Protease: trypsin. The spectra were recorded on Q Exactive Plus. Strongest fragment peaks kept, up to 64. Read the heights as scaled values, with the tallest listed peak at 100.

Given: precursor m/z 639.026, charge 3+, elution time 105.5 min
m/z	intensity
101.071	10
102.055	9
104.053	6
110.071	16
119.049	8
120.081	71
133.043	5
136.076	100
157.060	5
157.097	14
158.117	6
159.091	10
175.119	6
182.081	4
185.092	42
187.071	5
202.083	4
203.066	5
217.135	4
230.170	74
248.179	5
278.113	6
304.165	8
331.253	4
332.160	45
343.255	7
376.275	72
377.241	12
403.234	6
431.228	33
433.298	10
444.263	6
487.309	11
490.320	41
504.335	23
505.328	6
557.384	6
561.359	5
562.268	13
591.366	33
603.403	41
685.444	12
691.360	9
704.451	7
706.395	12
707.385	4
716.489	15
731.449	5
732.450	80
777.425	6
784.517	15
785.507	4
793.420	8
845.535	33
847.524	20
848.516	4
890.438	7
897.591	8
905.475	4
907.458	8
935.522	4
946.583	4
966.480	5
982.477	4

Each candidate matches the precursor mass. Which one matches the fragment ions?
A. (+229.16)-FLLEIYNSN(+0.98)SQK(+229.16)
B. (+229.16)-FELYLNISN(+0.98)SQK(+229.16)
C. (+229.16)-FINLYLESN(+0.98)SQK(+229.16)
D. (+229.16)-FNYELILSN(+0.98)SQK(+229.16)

The peptide is (+229.16)-FLLEIYNSN(+0.98)SQK(+229.16) (A). Matching b and y ions: 11 for A, 6 for B, 7 for C and 6 for D.

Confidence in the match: 99%
Assigned peaks:
ion	m/z
immonium Q	101.071
immonium E	102.055
immonium F	120.081
immonium Y	136.076
int NS	202.083
int SN(+0.98)	203.066
cleaved tag	230.170
int YN	278.113
y1	376.275
b1	377.241
y2-17	487.309
b2	490.320
y2	504.335
y3	591.366
b3	603.403
a4	704.451
y4	706.395
b4	732.450
y5	793.420
b5	845.535
y6-17	890.438
y6	907.458